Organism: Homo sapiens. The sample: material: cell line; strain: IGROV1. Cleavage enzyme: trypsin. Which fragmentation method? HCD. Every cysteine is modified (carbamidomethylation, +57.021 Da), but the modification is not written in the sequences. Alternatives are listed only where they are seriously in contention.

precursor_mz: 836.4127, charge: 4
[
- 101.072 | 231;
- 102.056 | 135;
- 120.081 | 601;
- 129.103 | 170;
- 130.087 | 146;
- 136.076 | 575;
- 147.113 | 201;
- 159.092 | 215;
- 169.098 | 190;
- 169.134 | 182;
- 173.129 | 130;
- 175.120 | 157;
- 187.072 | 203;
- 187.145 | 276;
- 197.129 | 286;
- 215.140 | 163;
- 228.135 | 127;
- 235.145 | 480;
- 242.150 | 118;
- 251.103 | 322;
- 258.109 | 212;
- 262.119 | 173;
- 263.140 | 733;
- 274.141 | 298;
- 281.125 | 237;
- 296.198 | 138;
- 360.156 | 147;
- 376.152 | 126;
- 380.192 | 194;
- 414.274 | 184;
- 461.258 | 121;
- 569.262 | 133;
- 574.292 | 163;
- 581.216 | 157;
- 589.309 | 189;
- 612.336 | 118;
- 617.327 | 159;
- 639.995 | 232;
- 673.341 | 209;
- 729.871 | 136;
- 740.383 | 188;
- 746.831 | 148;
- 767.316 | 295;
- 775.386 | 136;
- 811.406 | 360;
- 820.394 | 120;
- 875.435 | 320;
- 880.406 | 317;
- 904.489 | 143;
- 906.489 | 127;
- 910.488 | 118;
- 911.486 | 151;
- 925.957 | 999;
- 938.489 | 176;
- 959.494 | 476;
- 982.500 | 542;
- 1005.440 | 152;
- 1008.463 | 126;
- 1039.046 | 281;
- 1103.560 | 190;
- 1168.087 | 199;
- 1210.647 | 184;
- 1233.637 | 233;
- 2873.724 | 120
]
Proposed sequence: EPGEADPAIQEELITQYLAELRNPEEMTR (confidence 0.90)
Mods: none
Calculated monoisotopic mass: 3341.6086 Da
Mass error: +3.9 ppm
Organism: Homo sapiens
Observed mass: 3341.622 Da
Ion assignments:
imm Q: 101.072
a1: 102.056
imm Y: 136.076
y1: 175.120
int. GEA: 258.109
b6-18: 581.216
y11^2+: 673.341
y12^2+: 729.871
b8: 767.316
y13^2+: 811.406
y14^2+: 875.435
b9: 880.406
y15^2+: 925.957
y16^2+: 982.500
b10: 1008.463
y17^2+: 1039.046
y18^2+: 1103.560
y19^2+: 1168.087